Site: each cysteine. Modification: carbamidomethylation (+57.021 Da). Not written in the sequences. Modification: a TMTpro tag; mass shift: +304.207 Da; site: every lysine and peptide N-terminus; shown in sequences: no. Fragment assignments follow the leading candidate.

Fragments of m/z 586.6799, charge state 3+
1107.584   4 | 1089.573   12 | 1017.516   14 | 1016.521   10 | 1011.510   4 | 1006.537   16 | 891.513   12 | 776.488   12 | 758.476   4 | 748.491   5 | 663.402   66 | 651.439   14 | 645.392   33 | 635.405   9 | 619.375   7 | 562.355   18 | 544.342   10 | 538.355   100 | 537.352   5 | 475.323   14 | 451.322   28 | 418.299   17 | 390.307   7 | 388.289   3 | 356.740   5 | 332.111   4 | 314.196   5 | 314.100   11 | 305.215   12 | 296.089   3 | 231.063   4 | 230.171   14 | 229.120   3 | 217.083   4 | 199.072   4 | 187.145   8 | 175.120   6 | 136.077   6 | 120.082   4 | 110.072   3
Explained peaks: 451.322 is y1 +K | 538.355 is y2 +S | 651.439 is y3 +I | 418.299 is b1 +I | 475.323 is b2 +G | 562.355 is b3 +S | 663.402 is b4 +T | 776.488 is b5 +I | 891.513 is b6 +D | 1006.537 is b7 +D | 1107.584 is b8 +T | 544.342 is b3-H2O | 645.392 is b4-H2O | 758.476 is b5-H2O | 1089.573 is b8-H2O | 390.307 is a1 | 635.405 is a4 | 748.491 is a5 | 199.072 is int DT-H2O | 217.083 is int DT | 229.120 is int ID | 231.063 is int DD | 314.100 is int DDT-H2O | 332.111 is int DDT | 305.215 is cleaved tag
Possible peptides: {"IGSTIDDTISK": "firm, 99%"}
PTMs: only the fixed ones; Formula: C64[13C]14H134N14[15N]4O26; Calculated monoisotopic mass: 1757.0068 Da; Mass error: +6.3 ppm; Bond coverage: 10 of 10; From protein: Clathrin interactor 1 (Clint1, Q99KN9); Location: 216-226; Organism: Mus musculus; Precursor neutral mass: 1757.018 Da; Residues whose order the peaks leave open: none

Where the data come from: Species: Mus musculus. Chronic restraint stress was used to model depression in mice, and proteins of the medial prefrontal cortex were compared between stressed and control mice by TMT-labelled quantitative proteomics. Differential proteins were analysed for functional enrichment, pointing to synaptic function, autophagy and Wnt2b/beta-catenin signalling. Sample details: material: medial prefrontal cortex. The digesting enzyme was trypsin. Instrument used: Orbitrap Fusion Lumos.